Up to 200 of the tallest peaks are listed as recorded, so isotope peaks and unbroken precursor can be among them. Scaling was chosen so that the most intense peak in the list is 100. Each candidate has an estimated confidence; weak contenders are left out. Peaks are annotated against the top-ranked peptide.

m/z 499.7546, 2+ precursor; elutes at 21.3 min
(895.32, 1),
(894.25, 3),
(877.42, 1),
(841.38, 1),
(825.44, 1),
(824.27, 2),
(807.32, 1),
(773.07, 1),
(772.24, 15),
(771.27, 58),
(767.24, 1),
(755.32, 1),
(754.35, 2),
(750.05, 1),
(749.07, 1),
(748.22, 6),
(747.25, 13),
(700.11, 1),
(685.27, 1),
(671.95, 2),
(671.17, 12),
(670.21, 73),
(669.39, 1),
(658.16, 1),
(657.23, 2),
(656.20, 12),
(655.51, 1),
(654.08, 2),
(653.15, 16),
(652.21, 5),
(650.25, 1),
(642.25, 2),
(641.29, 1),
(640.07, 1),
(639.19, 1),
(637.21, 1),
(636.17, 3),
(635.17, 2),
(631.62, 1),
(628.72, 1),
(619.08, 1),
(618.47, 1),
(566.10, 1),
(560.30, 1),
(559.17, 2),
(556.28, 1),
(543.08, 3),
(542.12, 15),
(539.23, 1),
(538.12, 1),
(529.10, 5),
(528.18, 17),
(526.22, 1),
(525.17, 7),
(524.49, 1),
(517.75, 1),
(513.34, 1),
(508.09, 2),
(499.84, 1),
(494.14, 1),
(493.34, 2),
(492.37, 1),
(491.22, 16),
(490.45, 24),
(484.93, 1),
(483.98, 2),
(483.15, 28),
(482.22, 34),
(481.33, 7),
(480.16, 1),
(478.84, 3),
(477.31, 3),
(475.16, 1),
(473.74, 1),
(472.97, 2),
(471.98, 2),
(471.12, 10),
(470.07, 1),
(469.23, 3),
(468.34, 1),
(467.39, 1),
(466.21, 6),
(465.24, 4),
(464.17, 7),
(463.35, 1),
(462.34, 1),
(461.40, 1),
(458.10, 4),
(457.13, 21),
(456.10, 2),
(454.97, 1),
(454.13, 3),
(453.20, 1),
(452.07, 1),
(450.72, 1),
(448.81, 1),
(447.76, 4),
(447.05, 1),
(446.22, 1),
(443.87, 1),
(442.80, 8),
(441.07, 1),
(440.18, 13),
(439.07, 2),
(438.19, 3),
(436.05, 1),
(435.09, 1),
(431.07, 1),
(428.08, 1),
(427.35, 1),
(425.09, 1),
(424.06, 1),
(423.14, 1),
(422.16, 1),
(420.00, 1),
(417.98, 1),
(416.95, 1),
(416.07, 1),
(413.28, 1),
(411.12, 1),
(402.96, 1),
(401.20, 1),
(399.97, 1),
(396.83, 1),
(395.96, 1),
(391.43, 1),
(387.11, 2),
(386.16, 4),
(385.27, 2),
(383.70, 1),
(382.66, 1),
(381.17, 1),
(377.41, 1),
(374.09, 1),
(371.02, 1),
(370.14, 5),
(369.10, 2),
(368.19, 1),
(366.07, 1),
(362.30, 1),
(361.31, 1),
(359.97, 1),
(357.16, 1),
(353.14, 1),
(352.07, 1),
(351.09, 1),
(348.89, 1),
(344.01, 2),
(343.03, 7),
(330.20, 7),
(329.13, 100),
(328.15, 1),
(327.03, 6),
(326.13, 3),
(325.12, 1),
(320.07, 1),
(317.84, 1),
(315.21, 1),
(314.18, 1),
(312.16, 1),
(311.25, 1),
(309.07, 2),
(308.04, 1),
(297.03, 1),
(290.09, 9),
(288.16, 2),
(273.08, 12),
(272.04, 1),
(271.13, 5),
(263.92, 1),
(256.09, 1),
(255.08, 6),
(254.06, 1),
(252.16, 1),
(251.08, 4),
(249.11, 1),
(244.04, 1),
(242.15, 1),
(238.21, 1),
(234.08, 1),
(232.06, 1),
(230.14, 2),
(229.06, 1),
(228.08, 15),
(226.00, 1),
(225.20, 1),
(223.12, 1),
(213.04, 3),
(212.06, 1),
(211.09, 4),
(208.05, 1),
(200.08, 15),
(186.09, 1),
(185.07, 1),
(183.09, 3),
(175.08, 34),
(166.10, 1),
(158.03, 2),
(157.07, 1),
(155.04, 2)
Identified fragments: 175.08 y1 +R, 329.13 y3 +PG, 457.13 y4 +Q, 528.18 y5 +A, 656.20 y6 +Q, 771.27 y7 +D, 442.80 y8²⁺ +L, 228.08 b2 +NL, 343.03 b3 +D, 471.12 b4 +Q, 542.12 b5 +A, 670.21 b6 +Q, 158.03 y1-NH3, 440.18 y4-NH3, 211.09 b2-NH3, 326.13 b3-NH3, 454.13 b4-NH3, 525.17 b5-NH3, 652.21 b6-H2O, 653.15 b6-NH3, 200.08 a2, 490.45 parent-H2O²⁺, 441.07 y4-NH3 M+1, 454.97 b4-NH3 M+1, 458.10 y4 M+1, 471.98 b4 M+1, 526.22 b5-NH3 M+1, 529.10 y5 M+1, 543.08 b5 M+1, 654.08 b6-NH3 M+1, 657.23 y6 M+1, 671.17 b6 M+1, 772.24 y7 M+1
Putative IDs:
- NLDQAQPGR, probability 99%
Modified residues: none | Monoisotopic mass: 997.4941 Da | Precursor mass error: +0.5 ppm | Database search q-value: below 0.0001 | Residues the ladder does not order: P7-G8

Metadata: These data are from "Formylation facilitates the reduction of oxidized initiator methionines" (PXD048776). Source species: Escherichia coli. Sample details: method: C18 nanoLC, Orbitrap Fusion Lumos, positive mode, DDA CID. Digestion was done with trypsin. Peptide fragmentation: CID. The fragment scans are low resolution (about ±0.5 m/z).